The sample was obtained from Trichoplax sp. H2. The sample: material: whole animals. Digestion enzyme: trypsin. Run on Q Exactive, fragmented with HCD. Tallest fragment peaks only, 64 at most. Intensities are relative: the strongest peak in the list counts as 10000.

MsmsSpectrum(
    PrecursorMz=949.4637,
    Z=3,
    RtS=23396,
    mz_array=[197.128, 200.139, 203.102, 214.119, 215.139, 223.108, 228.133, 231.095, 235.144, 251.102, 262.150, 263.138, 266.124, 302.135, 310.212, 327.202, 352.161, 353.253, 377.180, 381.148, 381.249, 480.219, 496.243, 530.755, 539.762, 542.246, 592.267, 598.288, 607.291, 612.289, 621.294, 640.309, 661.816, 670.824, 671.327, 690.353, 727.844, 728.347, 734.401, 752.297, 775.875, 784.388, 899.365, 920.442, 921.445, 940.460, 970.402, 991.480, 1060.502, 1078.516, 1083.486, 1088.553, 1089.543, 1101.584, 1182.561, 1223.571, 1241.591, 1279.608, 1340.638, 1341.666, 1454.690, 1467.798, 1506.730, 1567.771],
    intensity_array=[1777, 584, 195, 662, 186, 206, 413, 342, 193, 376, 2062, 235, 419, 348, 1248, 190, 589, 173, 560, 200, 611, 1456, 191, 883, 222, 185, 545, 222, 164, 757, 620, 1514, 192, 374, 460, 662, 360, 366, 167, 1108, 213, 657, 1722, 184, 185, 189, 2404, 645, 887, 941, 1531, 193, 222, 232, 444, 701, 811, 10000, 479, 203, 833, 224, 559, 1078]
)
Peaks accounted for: 262.15 is y2 +SR, 377.18 is y3 +D, 592.27 is y5 +NT, 752.30 is y6 +C[Carbamidomethyl], 899.37 is y7 +F, 970.40 is y8 +A, 1083.49 is y9 +I, 542.25 is y9(2+), 1182.56 is y10 +V, 1279.61 is y11 +P, 640.31 is y11(2+), 1506.73 is y13 +NI, 352.16 is b3 +VDH, 480.22 is b4 +Q, 690.35 is b6 +PI, 920.44 is b8 +TE, 991.48 is b9 +A, 496.24 is b9(2+), 1078.52 is b10 +S, 539.76 is b10(2+), 1241.59 is b11 +Y, 621.29 is b11(2+), 1340.64 is b12 +V, 670.82 is b12(2+), 1454.69 is b13 +N, 727.84 is b13(2+), 1567.77 is b14 +I, 784.39 is b14(2+), 1060.50 is b10-H2O, 530.76 is b10-H2O(2+), 1223.57 is b11-H2O, 612.29 is b11-H2O(2+), 661.82 is b12-H2O(2+), 775.88 is b14-NH3(2+), 197.13 is int PV, 200.14 is int NI-CO, 203.10 is int TE-CO, 214.12 is int VN, 215.14 is int IT, 223.11 is int SY-CO, 228.13 is int NI, 231.10 is int TE, 235.14 is int YV-CO, 251.10 is int SY, 263.14 is int YV, 266.12 is int HQ, 302.14 is int TEA, 310.21 is int IPV, 327.20 is int VNI, 381.15 is int DHQ, 381.25 is int PVIA, 671.33 is b12(2+) isotope, 728.35 is b13(2+) isotope, 921.45 is b8 isotope
Proposed peptides: {"VDHQPITEASYVNIPVIAFC[Carbamidomethyl]NTDSR": "99%"}
Precursor mass error: -0.4 ppm
Share of listed intensity explained: 96%
Bond coverage: 18 of 24
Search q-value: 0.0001
Observed mass: 2845.369 Da